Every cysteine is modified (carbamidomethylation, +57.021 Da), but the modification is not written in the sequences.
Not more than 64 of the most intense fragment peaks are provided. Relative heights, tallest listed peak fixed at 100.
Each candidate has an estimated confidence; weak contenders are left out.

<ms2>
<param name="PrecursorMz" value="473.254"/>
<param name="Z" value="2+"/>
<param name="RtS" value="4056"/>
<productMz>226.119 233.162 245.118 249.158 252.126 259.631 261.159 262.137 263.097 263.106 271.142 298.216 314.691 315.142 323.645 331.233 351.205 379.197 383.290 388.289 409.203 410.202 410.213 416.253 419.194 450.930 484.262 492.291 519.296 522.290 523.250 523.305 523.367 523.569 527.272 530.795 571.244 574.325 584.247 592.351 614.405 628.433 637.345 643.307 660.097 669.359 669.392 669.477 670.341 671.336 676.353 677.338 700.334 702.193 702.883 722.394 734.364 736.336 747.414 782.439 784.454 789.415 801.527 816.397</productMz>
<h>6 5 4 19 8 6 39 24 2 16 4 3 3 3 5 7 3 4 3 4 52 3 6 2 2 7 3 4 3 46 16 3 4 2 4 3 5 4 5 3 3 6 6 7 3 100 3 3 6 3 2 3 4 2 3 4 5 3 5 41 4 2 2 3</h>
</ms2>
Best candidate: YLFLFDK
How sure: 99%
Mods: none; Backbone bonds with an ion: 5 of 6; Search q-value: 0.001; Source protein: Guanine nucleotide exchange factor VAV2 (VAV2, P52735); Precursor neutral mass: 944.493 Da; Order not shown by the fragments: D6-K7
Interpreted peaks: 233.16 [int(LF-CO)], 249.16 [a2], 261.16 [int(LF)], 262.14 [y2], 409.20 [y3], 519.30 [b4-H2O], 522.29 [y4], 523.25 [int(FLFD)], 669.36 [y5], 782.44 [y6]

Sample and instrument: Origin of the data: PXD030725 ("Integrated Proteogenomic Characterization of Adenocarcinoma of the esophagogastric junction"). The sample derives from Homo sapiens. Sample conditions: material: esophagogastric junction tissue. Proteolysis: trypsin. Recorded on autoflex.